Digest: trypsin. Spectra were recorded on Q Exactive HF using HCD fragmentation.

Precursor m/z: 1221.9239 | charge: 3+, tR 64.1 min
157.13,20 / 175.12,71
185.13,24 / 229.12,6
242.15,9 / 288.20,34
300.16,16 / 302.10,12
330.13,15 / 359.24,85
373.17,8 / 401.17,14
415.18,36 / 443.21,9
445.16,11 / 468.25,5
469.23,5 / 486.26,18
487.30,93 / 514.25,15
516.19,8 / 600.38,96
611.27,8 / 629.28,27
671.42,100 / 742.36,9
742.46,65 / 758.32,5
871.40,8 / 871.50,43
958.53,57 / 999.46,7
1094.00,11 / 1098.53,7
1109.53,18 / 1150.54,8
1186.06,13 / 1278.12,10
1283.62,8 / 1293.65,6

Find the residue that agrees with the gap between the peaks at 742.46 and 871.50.
Spacing 129.04 -> glutamate (E), residue mass 129.04.

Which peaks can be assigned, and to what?
y1 (175.12), y2 (288.20), y3 (359.24), y4 (487.30), y5 (600.38), y6 (671.42), y7 (742.46), y8 (871.50), y9 (958.53), y10 (1109.53), y12 (1293.65), b2 (185.13), b3 (300.16), b4 (415.18), b5 (514.25), b6 (629.28), b7 (742.36), b8 (871.40), b9 (999.46), b10 (1098.53), b12 (1283.62), b21++ (1094.00), b22++ (1150.54), b23++ (1186.06), b25++ (1278.12), b6-H2O (611.27), a2 (157.13), a5 (486.26), int(DL) (229.12), int(LQ) (242.15), int(ADD) (302.10), int(DDV) (330.13), int(ADDV) (401.17), int(DVDL) (443.21), int(DDVD) (445.16)

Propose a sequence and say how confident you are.
LADDVDLEQVANETHGHVGADLAALC(+47.98)SEAALQAIR
Conf.: fairly confident
Competing matches: none close